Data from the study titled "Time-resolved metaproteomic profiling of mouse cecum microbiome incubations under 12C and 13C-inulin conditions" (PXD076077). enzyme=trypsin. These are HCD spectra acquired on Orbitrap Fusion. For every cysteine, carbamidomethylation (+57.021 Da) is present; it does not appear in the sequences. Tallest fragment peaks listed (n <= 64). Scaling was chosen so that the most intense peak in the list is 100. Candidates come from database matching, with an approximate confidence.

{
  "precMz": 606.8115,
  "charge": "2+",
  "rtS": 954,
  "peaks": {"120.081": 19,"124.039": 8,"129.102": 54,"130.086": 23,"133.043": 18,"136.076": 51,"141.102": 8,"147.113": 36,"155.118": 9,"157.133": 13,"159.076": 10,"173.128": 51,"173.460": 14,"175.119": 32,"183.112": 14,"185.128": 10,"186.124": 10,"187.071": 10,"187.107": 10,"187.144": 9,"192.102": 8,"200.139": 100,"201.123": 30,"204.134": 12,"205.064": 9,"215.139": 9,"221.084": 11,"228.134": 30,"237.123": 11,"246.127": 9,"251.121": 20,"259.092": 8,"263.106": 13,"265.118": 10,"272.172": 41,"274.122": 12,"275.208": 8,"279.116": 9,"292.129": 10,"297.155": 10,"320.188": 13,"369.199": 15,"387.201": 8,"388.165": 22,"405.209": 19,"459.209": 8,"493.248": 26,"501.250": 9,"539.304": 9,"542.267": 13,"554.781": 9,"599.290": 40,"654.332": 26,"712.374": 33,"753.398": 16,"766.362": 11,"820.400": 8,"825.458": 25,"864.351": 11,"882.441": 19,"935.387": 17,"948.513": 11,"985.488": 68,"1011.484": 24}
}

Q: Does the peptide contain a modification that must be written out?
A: No, none to report.

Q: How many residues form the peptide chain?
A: Length: 12 residues.

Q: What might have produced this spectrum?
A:
* NICLLGHGGSGK - 99%

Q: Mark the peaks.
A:
- y1, 147.113
- y2, 204.134
- y5, 405.209
- y6, 542.267
- y7, 599.290
- y8, 712.374
- y9, 825.458
- y10, 985.488
- y10(2+), 493.248
- b2, 228.134
- b3, 388.165
- b4, 501.250
- y1-H2O, 129.102
- y1-NH3, 130.086
- y2-H2O, 186.124
- y2-NH3, 187.107
- y5-H2O, 387.201
- b6-NH3, 654.332
- a2, 200.139
- IC-CO internal, 246.127
- IC internal, 274.122
- Imm-C(cam), 133.043

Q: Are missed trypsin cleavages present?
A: It has none.

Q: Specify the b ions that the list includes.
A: b2, b3 and b4.

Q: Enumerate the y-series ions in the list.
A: y1, y2, y5, y6, y7, y8, y9 and y10.